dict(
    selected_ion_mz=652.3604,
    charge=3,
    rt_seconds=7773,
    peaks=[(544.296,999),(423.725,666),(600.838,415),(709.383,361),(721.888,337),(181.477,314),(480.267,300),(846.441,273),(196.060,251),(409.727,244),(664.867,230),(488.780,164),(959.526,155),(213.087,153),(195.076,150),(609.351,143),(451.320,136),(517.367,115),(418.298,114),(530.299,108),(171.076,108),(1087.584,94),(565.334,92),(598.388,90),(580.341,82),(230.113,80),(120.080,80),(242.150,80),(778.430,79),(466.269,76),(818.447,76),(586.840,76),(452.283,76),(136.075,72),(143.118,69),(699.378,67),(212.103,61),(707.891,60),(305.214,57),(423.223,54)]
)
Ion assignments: 544.296: b6(2+); 423.725: b4(2+); 600.838: b7(2+); 709.383: b3; 721.888: b9(2+); 480.267: b5(2+); 846.441: b4; 664.867: b8(2+); 959.526: b5; 213.087: y2-17; 1087.584: b6; 580.341: b2; 230.113: y2; 120.080: immonium F; 242.150: int LQ; 778.430: b10(2+); 818.447: a4; 452.283: b1; 212.103: y2-18; 305.214: tag ion
Suggested sequence: (tmtpro)-FQEHLQLQNLGINP (confidence 0.99)
Mods: a TMTpro tag on the N-terminus
Monoisotopic mass: 1954.0597 Da
Matched intensity: 65%
Bond coverage: 11 of 13
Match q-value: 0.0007

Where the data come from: Species in the dataset: Homo sapiens and Mus musculus. Urea lysis, reduction and alkylation, methanol-chloroform precipitation, Lys-C/trypsin digestion, TMTpro 16-plex labelling, high-pH reverse-phase fractionation into 20 pooled fractions, LC-MS/MS on an Orbitrap Eclipse. Experimental condition: run type: fraction series; material: hippocampus; tmt channels: wild type and Crbn knockout mice (4 each); fraction: 4. Digestion: trypsin. Instrument = Orbitrap Eclipse; fragmentation = HCD.